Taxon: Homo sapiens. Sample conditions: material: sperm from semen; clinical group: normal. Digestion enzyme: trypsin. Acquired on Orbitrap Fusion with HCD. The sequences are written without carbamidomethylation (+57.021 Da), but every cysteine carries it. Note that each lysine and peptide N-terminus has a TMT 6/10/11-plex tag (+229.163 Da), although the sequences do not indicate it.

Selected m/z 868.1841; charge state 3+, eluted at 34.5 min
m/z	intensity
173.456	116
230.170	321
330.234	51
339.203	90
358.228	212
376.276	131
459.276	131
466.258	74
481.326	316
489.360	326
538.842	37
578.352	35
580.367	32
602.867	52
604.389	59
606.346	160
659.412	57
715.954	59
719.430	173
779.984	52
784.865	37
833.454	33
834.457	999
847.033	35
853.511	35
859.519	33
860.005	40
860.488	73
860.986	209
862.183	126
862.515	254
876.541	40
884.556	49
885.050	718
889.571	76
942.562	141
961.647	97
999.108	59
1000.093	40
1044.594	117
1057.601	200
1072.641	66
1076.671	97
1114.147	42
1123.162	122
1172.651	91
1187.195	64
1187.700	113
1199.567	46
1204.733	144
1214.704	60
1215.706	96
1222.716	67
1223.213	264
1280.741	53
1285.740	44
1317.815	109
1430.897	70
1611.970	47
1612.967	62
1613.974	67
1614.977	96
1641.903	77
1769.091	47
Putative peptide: QTFIDPLQLLQDKDLK [near certain]
Theoretical neutral mass: 2601.5350 Da
Matched intensity: 77%
Cleavages seen: 14 of 15
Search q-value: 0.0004
Source protein: Endophilin-A3 (SH3GL3, Q99963)
Location: 137-152
Measured neutral mass: 2601.530 Da
Order taken from the database: P6-L7
Matched peaks:
  834.457 b5
  885.050 y11(2+)
  489.360 y2
  230.170 tag ion
  481.326 y4(2+)
  862.515 precursor-17(3+)
  358.228 b1
  1057.601 b14(2+)
  719.430 b4
  606.346 b3
  1204.733 y6
  942.562 y12(2+)
  459.276 b2
  376.276 y1
  862.183 precursor-18(3+)
  1123.162 y15(2+)
  1044.594 b7
  1187.700 y6-17
  1317.815 y7
  1076.671 y5
  961.647 y4
  1172.651 b8
  339.203 internal PLQ
  1641.903 b12
  1430.897 y8
  1072.641 y14(2+)
  715.954 y8(2+)
  604.389 y3
  999.108 y13(2+)
  659.412 y7(2+)
  602.867 y6(2+)
  779.984 y9(2+)
  330.234 a1
  1769.091 y11
  1285.740 b9
  1114.147 b15(2+)
  876.541 y11-17(2+)
  1000.093 b13(2+)
  538.842 y5(2+)
  578.352 a3